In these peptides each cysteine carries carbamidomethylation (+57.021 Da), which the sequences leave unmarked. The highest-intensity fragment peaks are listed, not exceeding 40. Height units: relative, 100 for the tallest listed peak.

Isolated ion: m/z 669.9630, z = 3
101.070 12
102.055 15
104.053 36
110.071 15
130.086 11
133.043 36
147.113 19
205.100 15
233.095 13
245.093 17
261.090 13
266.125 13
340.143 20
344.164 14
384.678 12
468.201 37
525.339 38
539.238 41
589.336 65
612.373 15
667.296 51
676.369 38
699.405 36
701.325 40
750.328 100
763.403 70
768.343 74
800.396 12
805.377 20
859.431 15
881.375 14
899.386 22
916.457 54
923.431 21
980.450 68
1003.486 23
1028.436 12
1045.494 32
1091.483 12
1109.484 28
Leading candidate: AMHQAQTMEGCSSPM[Oxidation]VVK 99%
Cleavages seen: 12 of 17 | Residues whose order the peaks leave open: A1-H3, P14-V17
Ions assigned: {"immonium Q": 101.070, "immonium E": 102.055, "immonium M": 104.053, "immonium H": 110.071, "y1-NH3": 130.086, "immonium C(cam)": 133.043, "y1": 147.113, "internal-TM-CO": 205.100, "internal-TM": 233.095, "internal-PM[Oxidation]": 245.093, "internal-ME": 261.090, "internal-HQ": 266.125, "b3": 340.143, "internal-PM[Oxidation]V": 344.164, "b7++": 384.678, "b4": 468.201, "y5-CH4SO": 525.339, "b5": 539.238, "y5": 589.336, "y6-CH4SO": 612.373, "b6": 667.296, "y6": 676.369, "y7-CH4SO": 699.405, "b7-H2O": 750.328, "y7": 763.403, "b7": 768.343, "y8-CH4SO": 859.431, "b8-H2O": 881.375, "b8": 899.386, "y9-CH4SO": 916.457, "y8": 923.431, "y9": 980.450, "b9": 1028.436, "y10-CH4SO": 1045.494, "y10-H2O": 1091.483, "y10": 1109.484}

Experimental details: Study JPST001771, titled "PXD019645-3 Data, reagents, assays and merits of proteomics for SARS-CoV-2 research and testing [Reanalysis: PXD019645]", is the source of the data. Sample conditions: material: cells. Protease for the digest: trypsin. Source instrument: Orbitrap Fusion Lumos.